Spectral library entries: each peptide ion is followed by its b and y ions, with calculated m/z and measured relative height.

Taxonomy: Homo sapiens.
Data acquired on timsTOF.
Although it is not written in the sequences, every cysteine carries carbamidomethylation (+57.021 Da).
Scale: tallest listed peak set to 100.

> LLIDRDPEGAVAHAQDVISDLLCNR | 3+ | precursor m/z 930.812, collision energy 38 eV
449.1925 57 y3
675.3607 100 y5
726.4145 61 b6
729.8886 61 b14++
770.8805 63 y13++
793.9179 31 b15++
851.4314 76 b16++
877.4196 57 y7
1058.5371 48 b20++
1080.5684 42 b10
1226.0876 62 y22++

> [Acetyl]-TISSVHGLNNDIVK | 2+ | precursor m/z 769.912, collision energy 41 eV
588.3351 86 y5
702.3781 100 y6
815.4622 61 y7
837.4465 36 b8
1282.6750 49 y12

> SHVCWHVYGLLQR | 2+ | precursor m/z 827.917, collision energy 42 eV
225.0982 38 b2
324.1666 60 b3
416.2616 43 y3
586.3671 76 y5
670.2766 100 b5
749.4305 58 y6
807.3355 27 b6
848.4988 26 y7
906.4039 7 b7
985.5578 26 y8
1069.4673 44 b8
1126.4888 49 b9
1171.6371 55 y9
1239.5728 15 b10
1331.6677 47 y10

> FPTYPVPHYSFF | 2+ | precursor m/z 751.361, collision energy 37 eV
346.1761 46 b3
509.2395 75 b4
705.3607 41 b6
797.3617 80 y6
896.4301 51 y7
993.4829 100 y8
1102.5356 60 b9
1156.5463 37 y9
1257.5939 7 y10

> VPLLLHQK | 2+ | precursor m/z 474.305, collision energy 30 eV
275.1714 19 y2
310.2125 9 b3
412.2303 29 y3
525.3143 26 y4
638.3984 100 y5
673.4396 22 b6
751.4825 41 y6
801.4981 17 b7
848.5353 29 y7

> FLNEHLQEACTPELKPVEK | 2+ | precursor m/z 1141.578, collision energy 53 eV
472.2766 100 y4
504.2453 77 b4
641.3042 71 b5
939.5510 84 y8
1011.4894 73 b8

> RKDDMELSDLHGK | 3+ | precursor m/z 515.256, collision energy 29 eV
285.2033 72 b2
341.1932 46 y3
385.2138 100 y7++
400.2303 35 b3
444.7158 98 b7++
454.2773 51 y4
515.2553 44 y9++
515.2573 64 b4
545.7453 66 b9++
569.3042 49 y5
602.2874 37 b10++
630.2823 25 y11++
646.2977 35 b5
656.3362 74 y6
670.8168 55 b11++
769.4203 73 y7
775.3403 43 b6
898.4629 50 y8
1029.5034 12 y9
1090.4834 19 b9

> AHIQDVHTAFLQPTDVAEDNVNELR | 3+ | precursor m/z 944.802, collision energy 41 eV
288.2030 100 y2
530.2569 30 y9++
560.7803 55 b10++
617.3224 57 b11++
681.3517 37 b12++
736.3548 32 y13++
744.3999 51 y6
837.9153 6 b15++
887.4496 46 b16++
922.9681 57 b17++
988.4694 15 y8
1059.5065 27 y9
1120.5535 52 b10
1361.6960 6 b12